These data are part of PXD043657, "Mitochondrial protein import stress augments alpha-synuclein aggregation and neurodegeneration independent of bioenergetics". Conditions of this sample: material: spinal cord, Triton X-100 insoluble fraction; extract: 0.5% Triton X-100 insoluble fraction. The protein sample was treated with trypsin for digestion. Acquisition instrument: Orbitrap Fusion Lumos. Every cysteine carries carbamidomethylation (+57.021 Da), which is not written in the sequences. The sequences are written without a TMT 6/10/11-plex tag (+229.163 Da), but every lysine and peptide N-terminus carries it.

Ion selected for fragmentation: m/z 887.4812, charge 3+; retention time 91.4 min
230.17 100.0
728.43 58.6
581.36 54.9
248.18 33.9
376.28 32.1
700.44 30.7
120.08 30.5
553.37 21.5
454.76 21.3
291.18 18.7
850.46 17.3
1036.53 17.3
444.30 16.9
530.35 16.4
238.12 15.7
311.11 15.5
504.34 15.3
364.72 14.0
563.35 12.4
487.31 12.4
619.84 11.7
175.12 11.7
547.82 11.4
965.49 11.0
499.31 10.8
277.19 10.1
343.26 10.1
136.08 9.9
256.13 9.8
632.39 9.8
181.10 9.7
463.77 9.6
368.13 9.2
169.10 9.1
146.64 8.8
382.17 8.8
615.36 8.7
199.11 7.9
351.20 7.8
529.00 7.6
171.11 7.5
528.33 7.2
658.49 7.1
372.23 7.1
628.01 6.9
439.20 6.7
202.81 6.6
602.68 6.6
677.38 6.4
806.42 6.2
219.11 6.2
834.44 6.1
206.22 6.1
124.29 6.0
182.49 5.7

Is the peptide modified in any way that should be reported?
No modification to report.

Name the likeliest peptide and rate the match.
LTHFPTVSGSPASLADSMQQK
Probability: 0.99

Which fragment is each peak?
immonium F 120.08
internal PA 169.10
internal PT-28 171.11
internal PT-18 181.10
internal PT 199.11
tag ion 230.17
internal SPA-18 238.12
internal SPA 256.13
b3^2 291.18
b1 343.26
b4^2 364.72
y1 376.28
b2 444.30
b6-18^2 454.76
b6^2 463.77
y2-17 487.31
y2 504.34
b8-18^2 547.82
a3 553.37
b3-18 563.35
b3 581.36
y3-17 615.36
b10-18^2 619.84
y3 632.39
a4 700.44
b4 728.43
y5 850.46
y6 965.49
y7 1036.53

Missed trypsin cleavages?
Missed sites: 0.